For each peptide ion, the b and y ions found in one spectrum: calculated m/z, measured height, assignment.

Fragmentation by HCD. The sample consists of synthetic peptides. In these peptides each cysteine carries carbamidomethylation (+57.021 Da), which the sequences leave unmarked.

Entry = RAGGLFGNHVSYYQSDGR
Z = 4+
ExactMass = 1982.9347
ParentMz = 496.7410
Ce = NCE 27
175.119 <235> (y1)
217.603 <353> (y4++)
232.140 <4587> (y2)
281.633 <353> (y5++)
342.188 <941> (b4)
347.167 <1882> (y3)
363.164 <353> (y6++)
434.199 <10000> (y4)
455.272 <1882> (b5)
455.736 <3059> (b9++)
505.270 <4587> (b10++)
548.786 <7412> (b11++)
562.258 <4119> (y5)
602.341 <235> (b6)
606.276 <353> (y10++)
630.318 <5767> (b12++)
659.362 <235> (b7)
691.808 <118> (y12++)
711.849 <2588> (b13++)
725.321 <471> (y6)
765.342 <118> (y13++)
773.405 <588> (b8)
775.879 <471> (b14++)
910.464 <471> (b9)
1009.533 <118> (b10)
//

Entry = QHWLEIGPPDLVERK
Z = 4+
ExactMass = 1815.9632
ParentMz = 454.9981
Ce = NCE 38
147.113 <1700> (y1)
266.125 <2700> (b2)
283.148 <300> (b4++)
303.214 <1000> (y2)
322.708 <200> (y5++)
347.669 <200> (b5++)
428.748 <3201> (y7++)
432.257 <1100> (y3)
452.204 <3201> (b3)
477.274 <4600> (y8++)
505.785 <1500> (y9++)
531.325 <1801> (y4)
565.288 <800> (b4)
644.409 <3899> (y5)
694.331 <1300> (b5)
759.436 <2800> (y6)
856.489 <10000> (y7)
1010.563 <600> (y9)
//

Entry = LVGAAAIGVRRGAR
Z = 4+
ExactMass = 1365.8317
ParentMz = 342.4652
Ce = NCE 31
175.119 <2100> (y1)
213.160 <800> (b2)
230.143 <200> (y4++)
246.156 <100> (y2)
295.523 <200> (y8+++)
303.178 <400> (y3)
308.194 <200> (y5++)
319.202 <600> (y9+++)
342.881 <3000> (y10+++)
366.560 <3501> (y11+++)
385.567 <10000> (y12+++)
386.238 <3101> (y7++)
398.247 <100> (b13+++)
418.590 <600> (y13+++)
442.780 <1700> (y8++)
459.279 <100> (y4)
478.299 <3101> (y9++)
513.818 <4900> (y10++)
549.336 <1100> (y11++)
577.847 <3999> (y12++)
//

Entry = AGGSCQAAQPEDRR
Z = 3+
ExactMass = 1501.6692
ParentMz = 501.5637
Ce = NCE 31
129.066 <1801> (b2)
166.114 <1000> (y2++)
175.119 <400> (y1)
186.087 <1000> (b3)
223.627 <300> (y3++)
273.119 <500> (b4)
331.220 <1899> (y2)
336.675 <1100> (y5++)
400.704 <500> (y6++)
433.150 <200> (b5)
436.223 <3000> (y7++)
446.247 <200> (y3)
471.741 <6401> (y8++)
535.771 <7202> (y9++)
561.209 <200> (b6)
615.786 <7900> (y10++)
632.246 <100> (b7)
659.302 <3701> (y11++)
672.342 <400> (y5)
687.813 <7900> (y12++)
703.283 <200> (b8)
716.323 <10000> (y13++)
//

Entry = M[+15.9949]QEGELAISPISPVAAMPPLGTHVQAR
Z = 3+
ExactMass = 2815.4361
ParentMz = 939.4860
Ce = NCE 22
276.101 <750> (b2)
405.144 <750> (b3)
538.304 <8750> (y10++)
591.208 <1500> (b5)
603.824 <500> (y11++)
674.861 <250> (y13++)
704.292 <1500> (b6)
772.922 <1500> (y15++)
775.329 <1750> (b7)
816.438 <1500> (y16++)
888.413 <4250> (b8)
921.506 <5752> (y18++)
965.022 <8999> (y19++)
975.445 <2250> (b9)
978.548 <1250> (y9)
1021.564 <5000> (y20++)
1057.083 <3750> (y21++)
1075.601 <10000> (y10)
1113.625 <3501> (y22++)
1178.146 <250> (y23++)
1185.582 <750> (b11)
1206.641 <2749> (y11)
1271.178 <1250> (y25++)
1272.614 <750> (b12)
1277.678 <1000> (y12)
1544.837 <500> (y15)
1610.809 <500> (b16)
1741.850 <1500> (b17)
//

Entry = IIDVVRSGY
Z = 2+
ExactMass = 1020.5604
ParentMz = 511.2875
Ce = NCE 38
182.081 <500> (y1)
227.175 <600> (b2)
326.135 <100> (y3)
342.202 <600> (b3)
482.236 <500> (y4)
581.304 <1400> (y5)
680.373 <3000> (y6)
795.400 <10000> (y7)
908.484 <2100> (y8)
//

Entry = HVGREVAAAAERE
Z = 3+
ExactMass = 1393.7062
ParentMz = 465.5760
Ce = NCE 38
148.060 <2100> (y1)
225.632 <1200> (b4++)
237.135 <2400> (b2)
288.143 <200> (y5++)
290.154 <2500> (b5++)
304.162 <1801> (y2)
339.688 <1801> (b6++)
375.206 <2100> (b7++)
410.725 <1400> (b8++)
433.204 <800> (y3)
446.243 <2000> (b9++)
450.257 <500> (b4)
481.762 <400> (b10++)
504.241 <2800> (y4)
575.278 <4199> (y5)
579.300 <2400> (b5)
579.797 <8101> (y11++)
629.331 <10000> (y12++)
646.315 <4199> (y6)
678.368 <1000> (b6)
717.353 <3501> (y7)
749.405 <800> (b7)
816.421 <1300> (y8)
820.442 <300> (b8)
945.464 <1000> (y9)
962.517 <100> (b10)
//

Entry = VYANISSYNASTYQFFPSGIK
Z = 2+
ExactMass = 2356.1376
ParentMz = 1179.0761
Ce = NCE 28
147.113 <300> (y1)
260.197 <200> (y2)
263.139 <2500> (b2)
317.218 <600> (y3)
334.176 <1200> (b3)
404.250 <500> (y4)
448.219 <3101> (b4)
501.303 <10000> (y5)
561.303 <2100> (b5)
648.372 <3101> (y6)
735.367 <300> (b7)
795.440 <1600> (y7)
898.430 <300> (b8)
923.499 <1100> (y8)
1012.473 <200> (b9)
1083.510 <500> (b10)
1086.562 <1100> (y9)
1170.543 <200> (b11)
1187.609 <1000> (y10)
1274.642 <2100> (y11)
1345.679 <1200> (y12)
1459.722 <1600> (y13)
1622.785 <800> (y14)
1709.817 <1000> (y15)
1796.849 <1899> (y16)
1909.933 <200> (y17)
//

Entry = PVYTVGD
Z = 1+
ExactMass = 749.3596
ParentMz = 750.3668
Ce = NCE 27
197.128 <3779> (b2)
290.135 <1342> (y3)
360.192 <7803> (b3)
391.182 <1097> (y4)
461.239 <10000> (b4)
554.246 <3416> (y5)
560.308 <6953> (b5)
617.329 <1708> (b6)
//

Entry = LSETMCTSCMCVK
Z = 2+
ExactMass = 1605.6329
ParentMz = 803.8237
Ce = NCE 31
147.113 <1300> (y1)
201.123 <2100> (b2)
246.181 <800> (y2)
330.166 <600> (b3)
406.212 <2500> (y3)
431.214 <1600> (b4)
523.200 <900> (y8++)
537.252 <1600> (y4)
562.254 <400> (b5)
588.721 <400> (y9++)
639.244 <200> (y10++)
697.283 <2000> (y5)
722.285 <200> (b6)
784.315 <4600> (y6)
885.363 <5898> (y7)
1045.393 <10000> (y8)
1176.434 <4900> (y9)
1277.482 <3601> (y10)
1406.524 <1100> (y11)
1493.556 <900> (y12)
//